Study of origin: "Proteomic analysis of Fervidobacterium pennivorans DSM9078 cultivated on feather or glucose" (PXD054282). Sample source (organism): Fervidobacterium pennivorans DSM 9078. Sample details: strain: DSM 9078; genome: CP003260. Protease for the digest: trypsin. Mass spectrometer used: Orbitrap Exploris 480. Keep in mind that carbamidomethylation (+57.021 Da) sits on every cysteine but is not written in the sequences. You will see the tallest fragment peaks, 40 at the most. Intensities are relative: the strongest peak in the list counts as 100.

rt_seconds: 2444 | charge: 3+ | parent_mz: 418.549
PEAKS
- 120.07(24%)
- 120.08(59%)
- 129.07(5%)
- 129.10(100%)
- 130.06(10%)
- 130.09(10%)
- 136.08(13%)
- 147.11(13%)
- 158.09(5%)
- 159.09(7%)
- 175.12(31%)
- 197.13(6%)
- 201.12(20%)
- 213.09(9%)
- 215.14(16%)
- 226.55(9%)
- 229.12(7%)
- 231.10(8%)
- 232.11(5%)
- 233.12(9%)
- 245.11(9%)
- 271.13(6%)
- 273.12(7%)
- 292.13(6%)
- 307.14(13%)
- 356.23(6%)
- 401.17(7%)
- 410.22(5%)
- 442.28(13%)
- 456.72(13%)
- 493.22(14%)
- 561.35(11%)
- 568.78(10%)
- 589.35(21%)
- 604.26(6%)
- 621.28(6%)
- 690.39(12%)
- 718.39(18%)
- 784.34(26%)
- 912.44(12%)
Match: VEIKYQWCK
Reliability: 0.99
Competing matches: none close
Mods: only the fixed ones | Calculated mass: 1252.6274 Da | Intensity explained: 46% | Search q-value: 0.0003 | Protein: 4Fe-4S ferredoxin-type domain-containing protein (Ferpe_1632, H9UDU8) | Organism: Fervidobacterium pennivorans
Assigned peaks:
m/z 129.10: y1-H2O
m/z 130.09: y1-NH3
m/z 136.08: immonium Y
m/z 147.11: y1
m/z 159.09: immonium W
m/z 201.12: a2
m/z 229.12: b2
m/z 307.14: y2
m/z 456.72: y6++
m/z 493.22: y3
m/z 568.78: y8-H2O++
m/z 604.26: y4-NH3
m/z 621.28: y4
m/z 784.34: y5
m/z 912.44: y6